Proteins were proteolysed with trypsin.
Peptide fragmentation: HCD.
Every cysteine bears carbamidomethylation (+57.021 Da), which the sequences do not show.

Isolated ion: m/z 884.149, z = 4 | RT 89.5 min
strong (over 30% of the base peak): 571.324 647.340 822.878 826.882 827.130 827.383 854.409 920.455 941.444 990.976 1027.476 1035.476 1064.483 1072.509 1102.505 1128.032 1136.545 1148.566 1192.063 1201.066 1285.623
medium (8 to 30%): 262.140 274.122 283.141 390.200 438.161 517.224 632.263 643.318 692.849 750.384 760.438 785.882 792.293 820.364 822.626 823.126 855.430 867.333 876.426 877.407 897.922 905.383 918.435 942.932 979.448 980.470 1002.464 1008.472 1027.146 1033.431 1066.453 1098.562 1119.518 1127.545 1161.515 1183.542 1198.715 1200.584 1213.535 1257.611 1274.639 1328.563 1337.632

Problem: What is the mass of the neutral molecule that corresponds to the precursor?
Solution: Evaluating 4 × (m/z − 1.00728) gives 3532.567 Da.

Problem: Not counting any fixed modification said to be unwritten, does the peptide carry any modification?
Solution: No, there is none to report.

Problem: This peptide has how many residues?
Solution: Peptide length = 31 residues.

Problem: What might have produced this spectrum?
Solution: DNPQGSFDCIQQYVSSHGEVHLDCLGSIQDK (99%)

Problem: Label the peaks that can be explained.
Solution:
262.140  y2
274.122  CI internal
283.141  PQG internal
390.200  y3
438.161  b4-NH3
643.318  y11++
647.340  y6
692.849  y12++
785.882  y14++
826.882  y29++++
827.130  y29++++ 13C
827.383  y29++++ 13C2
854.409  y15++
897.922  y16++
920.455  y8
941.444  y17++
990.976  y18++
1027.146  y27+++
1027.476  y27+++ 13C
1035.476  y9
1066.453  b19-H2O++
1072.509  y19++
1127.545  y20-H2O++
1128.032  y20-NH3++
1136.545  y20++
1148.566  y10
1192.063  y21-NH3++
1200.584  y21++
1285.623  y11